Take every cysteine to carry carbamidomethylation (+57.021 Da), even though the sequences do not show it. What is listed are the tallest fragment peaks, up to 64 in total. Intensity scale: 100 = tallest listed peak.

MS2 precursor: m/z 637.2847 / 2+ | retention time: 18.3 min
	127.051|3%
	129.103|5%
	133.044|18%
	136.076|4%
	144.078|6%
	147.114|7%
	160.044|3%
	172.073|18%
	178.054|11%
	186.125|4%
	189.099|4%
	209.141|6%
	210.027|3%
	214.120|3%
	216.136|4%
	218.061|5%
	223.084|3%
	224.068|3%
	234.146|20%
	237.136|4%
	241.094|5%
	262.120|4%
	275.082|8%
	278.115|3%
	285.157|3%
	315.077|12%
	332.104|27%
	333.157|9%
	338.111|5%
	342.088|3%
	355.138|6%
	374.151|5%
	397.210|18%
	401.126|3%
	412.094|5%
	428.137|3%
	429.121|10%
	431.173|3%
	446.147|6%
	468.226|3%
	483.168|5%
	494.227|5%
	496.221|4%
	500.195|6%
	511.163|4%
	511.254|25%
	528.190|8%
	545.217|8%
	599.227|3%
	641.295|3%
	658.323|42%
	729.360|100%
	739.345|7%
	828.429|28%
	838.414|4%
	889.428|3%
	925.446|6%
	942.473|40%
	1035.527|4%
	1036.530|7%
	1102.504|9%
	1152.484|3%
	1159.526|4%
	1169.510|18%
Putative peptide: NGCNVAFNYSK - very strong
Modified residues: only the fixed ones | Chemical formula: C54H80N16O18S | Calculated monoisotopic mass: 1272.5557 Da | Share of listed intensity explained: 79% | Backbone bonds with an ion: 10 of 10 | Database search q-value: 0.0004 | Protein match: 3-oxoacyl-[acyl-carrier-protein] reductase (fabG, Q1Q325) | Position in protein: 28-38 | Order not fixed by the main ion series: none
Peak identities: y1 147.114 | y2 234.146 | y3 397.210 | y4 511.254 | y5 658.323 | y6 729.360 | y7 828.429 | y8 942.473 | y9 1102.504 | y10 1159.526 | b2 172.073 | b3 332.104 | b4 446.147 | b5 545.217 | y1-H2O 129.103 | y2-H2O 216.136 | y4-NH3 494.227 | y5-NH3 641.295 | y8-NH3 925.446 | b3-NH3 315.077 | b4-H2O 428.137 | b4-NH3 429.121 | b5-NH3 528.190 | b6-NH3 599.227 | a2 144.078 | internal NV-CO 186.125 | internal NV 214.120 | internal GC 218.061 | internal FN 262.120 | internal CN 275.082 | internal NY 278.115 | internal NVA 285.157 | internal AFN 333.157 | internal CNV 374.151 | internal GCNV 431.173 | internal AFNY 496.221 | immonium C(cam) 133.044 | immonium Y 136.076

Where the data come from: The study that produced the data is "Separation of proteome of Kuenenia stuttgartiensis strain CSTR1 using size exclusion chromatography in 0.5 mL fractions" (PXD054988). The sample analysed here came from Candidatus Kuenenia stuttgartensis. Peptides were generated by digestion with trypsin. Measured on Orbitrap Fusion (HCD).